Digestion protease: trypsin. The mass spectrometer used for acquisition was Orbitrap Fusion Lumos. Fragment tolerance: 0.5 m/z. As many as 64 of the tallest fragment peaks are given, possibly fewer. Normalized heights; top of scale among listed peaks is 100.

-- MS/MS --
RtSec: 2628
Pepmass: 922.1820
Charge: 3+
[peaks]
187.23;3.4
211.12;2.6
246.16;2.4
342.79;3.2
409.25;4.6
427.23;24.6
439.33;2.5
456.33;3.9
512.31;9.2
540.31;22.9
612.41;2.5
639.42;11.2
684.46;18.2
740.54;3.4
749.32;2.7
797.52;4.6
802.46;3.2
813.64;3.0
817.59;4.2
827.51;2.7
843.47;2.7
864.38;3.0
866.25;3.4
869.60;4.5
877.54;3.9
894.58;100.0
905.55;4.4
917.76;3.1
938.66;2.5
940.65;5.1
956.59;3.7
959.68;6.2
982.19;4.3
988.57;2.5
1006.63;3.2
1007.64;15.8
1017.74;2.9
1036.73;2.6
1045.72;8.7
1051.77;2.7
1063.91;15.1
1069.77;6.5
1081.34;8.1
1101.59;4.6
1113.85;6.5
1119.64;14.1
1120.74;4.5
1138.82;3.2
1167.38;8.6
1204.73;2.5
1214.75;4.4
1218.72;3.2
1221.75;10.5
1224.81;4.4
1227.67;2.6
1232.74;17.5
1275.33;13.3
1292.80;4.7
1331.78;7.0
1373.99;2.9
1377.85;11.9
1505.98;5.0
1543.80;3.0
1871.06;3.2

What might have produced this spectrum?
(pyro)-QVTDLVYEAEKKGVTIIPLPMPLAR [0.99]

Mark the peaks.
b2 (211.12), y2 (246.16), y6^2+ (342.79), b4-18 (409.25), b4 (427.23), y4-17 (439.33), y4 (456.33), a5 (512.31), b5 (540.31), b6 (639.42), y6 (684.46), y7 (797.52), b7 (802.46), y15^2+ (817.59), y8-17 (877.54), y8 (894.58), y17^2+ (917.76), y18^2+ (982.19), y9 (1007.64), y19^2+ (1063.91), y11-17 (1204.73), y11 (1221.75), y13 (1377.85), y14 (1505.98), b14 (1543.80), b17 (1871.06)

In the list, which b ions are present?
b2, b4, b5, b6, b7, b14 and b17.

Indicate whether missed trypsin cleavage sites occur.
Count: 2. Location: after K11 and K12.

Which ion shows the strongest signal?
m/z 894.58 is y8: the last 8 residues (PLPMPLAR), charge 1+.